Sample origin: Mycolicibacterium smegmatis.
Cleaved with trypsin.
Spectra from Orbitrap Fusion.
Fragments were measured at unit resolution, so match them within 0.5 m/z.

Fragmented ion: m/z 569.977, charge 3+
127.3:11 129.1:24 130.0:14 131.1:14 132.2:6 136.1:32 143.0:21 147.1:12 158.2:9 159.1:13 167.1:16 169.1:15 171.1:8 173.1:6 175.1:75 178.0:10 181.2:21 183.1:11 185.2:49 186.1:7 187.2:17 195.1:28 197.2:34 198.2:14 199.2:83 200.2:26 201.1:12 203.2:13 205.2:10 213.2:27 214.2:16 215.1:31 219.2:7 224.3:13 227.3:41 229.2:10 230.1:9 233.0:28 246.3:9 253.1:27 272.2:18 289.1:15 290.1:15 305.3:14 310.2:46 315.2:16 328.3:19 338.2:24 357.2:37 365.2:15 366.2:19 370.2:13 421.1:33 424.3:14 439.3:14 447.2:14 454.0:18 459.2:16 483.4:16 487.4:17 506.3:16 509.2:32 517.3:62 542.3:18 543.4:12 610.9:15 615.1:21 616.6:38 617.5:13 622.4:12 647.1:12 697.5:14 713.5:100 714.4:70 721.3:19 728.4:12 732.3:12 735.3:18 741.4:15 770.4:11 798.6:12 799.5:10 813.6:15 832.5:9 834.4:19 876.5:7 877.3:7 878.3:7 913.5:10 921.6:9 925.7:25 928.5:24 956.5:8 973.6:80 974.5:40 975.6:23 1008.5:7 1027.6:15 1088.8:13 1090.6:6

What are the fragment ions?
y1 +R = 175.1; y4 +KVD = 517.3; y5 +V = 616.6; y6 +P = 713.5; y6^2 = 357.2; y7 +Y = 876.5; y8 +P = 973.6; y8^2 = 487.4; y13^2 = 741.4; b2 +LL = 227.3; b5 +AQG = 483.4; b8 +HDP = 832.5; y1-17 = 158.2; y2-18 = 272.2; y8-17 = 956.5; a2 = 199.2; Y immonium = 136.1; y5 13C = 617.5; y8 13C = 974.5

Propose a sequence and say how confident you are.
1) LLAQGHDPYPVKVDR (0.99)

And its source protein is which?
Lysine--tRNA ligase (lysS1, I7FU37), residues 41 to 55 (shared; other genes: 1).